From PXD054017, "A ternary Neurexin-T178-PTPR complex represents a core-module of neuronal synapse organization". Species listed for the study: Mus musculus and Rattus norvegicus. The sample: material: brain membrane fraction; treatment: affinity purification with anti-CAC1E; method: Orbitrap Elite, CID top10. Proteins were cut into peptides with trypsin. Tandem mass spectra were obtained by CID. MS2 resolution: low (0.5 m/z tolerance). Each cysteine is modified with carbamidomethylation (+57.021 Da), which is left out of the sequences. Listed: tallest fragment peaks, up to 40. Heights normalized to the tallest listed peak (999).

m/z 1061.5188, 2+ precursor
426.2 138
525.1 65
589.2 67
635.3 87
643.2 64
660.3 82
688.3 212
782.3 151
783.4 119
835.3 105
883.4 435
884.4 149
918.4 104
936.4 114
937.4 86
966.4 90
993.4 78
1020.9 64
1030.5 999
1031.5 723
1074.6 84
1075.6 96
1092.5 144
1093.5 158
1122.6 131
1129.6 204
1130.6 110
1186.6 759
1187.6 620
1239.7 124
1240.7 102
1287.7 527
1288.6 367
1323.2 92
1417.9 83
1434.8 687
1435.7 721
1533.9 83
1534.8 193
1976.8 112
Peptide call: YFDYVFTGVFTFEM(ox)VIK
Assignment confidence: confident, 99%
Other contenders: n/a
Molecular formula: C105H144N18O27S
Calculated monoisotopic mass: 2121.0169 Da
Error: +2.9 ppm
Share of listed intensity explained: 86%
Assignments: 426.2 -> b3, 589.2 -> b4, 635.3 -> y5, 660.3 -> a5, 688.3 -> b5, 782.3 -> y6, 835.3 -> b6, 883.4 -> y7, 884.4 -> y7 M+1, 918.4 -> b7-H2O, 936.4 -> b7, 937.4 -> b7 M+1, 993.4 -> b8, 1030.5 -> y8, 1031.5 -> y8 M+1, 1074.6 -> b9-H2O, 1092.5 -> b9, 1129.6 -> y9, 1130.6 -> y9 M+1, 1186.6 -> y10, 1187.6 -> y10 M+1, 1239.7 -> b10, 1240.7 -> b10 M+1, 1287.7 -> y11, 1288.6 -> y11 M+1, 1434.8 -> y12, 1435.7 -> y12 M+1, 1533.9 -> y13